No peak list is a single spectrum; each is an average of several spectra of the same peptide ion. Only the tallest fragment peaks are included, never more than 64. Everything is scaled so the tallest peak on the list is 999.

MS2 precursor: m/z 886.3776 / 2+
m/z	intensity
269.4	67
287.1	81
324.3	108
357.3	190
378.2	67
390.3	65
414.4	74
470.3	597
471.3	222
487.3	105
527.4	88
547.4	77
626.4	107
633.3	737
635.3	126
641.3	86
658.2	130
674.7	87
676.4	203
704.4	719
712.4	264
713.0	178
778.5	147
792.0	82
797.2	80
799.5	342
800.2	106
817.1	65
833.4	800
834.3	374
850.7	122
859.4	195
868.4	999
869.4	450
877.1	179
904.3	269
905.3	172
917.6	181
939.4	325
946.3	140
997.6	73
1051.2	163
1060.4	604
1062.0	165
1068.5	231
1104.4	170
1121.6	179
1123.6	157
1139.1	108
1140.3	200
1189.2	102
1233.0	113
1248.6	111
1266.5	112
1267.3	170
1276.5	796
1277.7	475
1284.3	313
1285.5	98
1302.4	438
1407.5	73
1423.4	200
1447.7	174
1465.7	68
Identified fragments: y3 +YC[Carbamidomethyl]K (470.3), y4 +Y (633.3), y5 +A (704.4), y6 +E (833.4), y7 +L (946.3), y8 +N (1060.4), y10 +SE (1276.5), y11 +F (1423.4), y13^2 +SS (799.5), b7 (712.4), b9 +NL (939.4), b10 +E (1068.5), b12 +AY (1302.4), b13 +Y (1465.7), b11-18 (1121.6), b13-18 (1447.7), y3+i (471.3), y6+i (834.3), y10+i (1277.7)
Peptide: SSSSFSENLEAYYC[Carbamidomethyl]K (confidence 99%)
Bond coverage: 10 of 14; Source protein: E3 ubiquitin-protein ligase ptr1 (ptr1, O13834); Protein positions: 1702-1716; Residues whose order the peaks leave open: S6-E7, C14-K15

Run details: The sample material stems from Schizosaccharomyces pombe. Fragmentation | CID. MS2 resolution: low (0.5 m/z tolerance).